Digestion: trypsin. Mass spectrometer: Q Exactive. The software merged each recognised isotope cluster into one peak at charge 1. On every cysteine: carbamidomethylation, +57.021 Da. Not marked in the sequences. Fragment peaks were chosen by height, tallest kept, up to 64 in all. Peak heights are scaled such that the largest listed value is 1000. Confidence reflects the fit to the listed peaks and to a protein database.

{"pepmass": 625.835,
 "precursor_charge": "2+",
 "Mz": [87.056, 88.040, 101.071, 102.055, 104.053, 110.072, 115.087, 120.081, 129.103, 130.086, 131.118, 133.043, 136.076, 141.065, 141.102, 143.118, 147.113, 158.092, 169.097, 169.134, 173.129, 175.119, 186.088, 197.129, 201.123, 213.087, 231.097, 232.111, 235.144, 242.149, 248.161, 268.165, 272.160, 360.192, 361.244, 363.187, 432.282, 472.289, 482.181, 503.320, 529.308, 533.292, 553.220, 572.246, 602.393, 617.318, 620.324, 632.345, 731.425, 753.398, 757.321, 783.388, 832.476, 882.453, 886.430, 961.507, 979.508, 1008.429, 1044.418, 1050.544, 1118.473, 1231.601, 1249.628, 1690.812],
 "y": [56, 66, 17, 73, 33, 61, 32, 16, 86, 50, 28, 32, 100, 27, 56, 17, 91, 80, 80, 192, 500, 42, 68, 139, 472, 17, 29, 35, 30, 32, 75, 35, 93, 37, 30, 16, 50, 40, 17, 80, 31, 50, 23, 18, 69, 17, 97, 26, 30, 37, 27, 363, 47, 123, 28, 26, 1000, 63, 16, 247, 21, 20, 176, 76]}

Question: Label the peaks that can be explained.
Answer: 147.11 [y1 +K] | 363.19 [y3 +SE] | 533.29 [y5 +GL] | 620.32 [y6 +S] | 783.39 [y7 +Y] | 882.45 [y8 +V] | 979.51 [y9 +P] | 1050.54 [y10 +A] | 201.12 [b2 +SI] | 272.16 [b3 +A] | 129.10 [y1-H2O] | 130.09 [y1-NH3] | 173.13 [a2] | 617.32 [precursor-NH3++] | 141.10 [internal AP-CO] | 169.10 [internal AP] | 169.13 [internal PV-CO] | 197.13 [internal PV] | 268.17 [internal APV] | 360.19 [internal PVY] | 102.06 [Imm-E] | 136.08 [Imm-Y]

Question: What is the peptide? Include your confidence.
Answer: SIAPVYSGLSEK
Conf.: 99%

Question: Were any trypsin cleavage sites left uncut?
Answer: Zero missed sites.

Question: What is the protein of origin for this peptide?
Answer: Thioredoxin-like protein 1 (NEMVEDRAFT_v1g165919, A7S3A4), residues 44 to 55.

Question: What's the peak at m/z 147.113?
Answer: m/z 147.113 corresponds to y1, i.e. the last residue (K), charge 1+.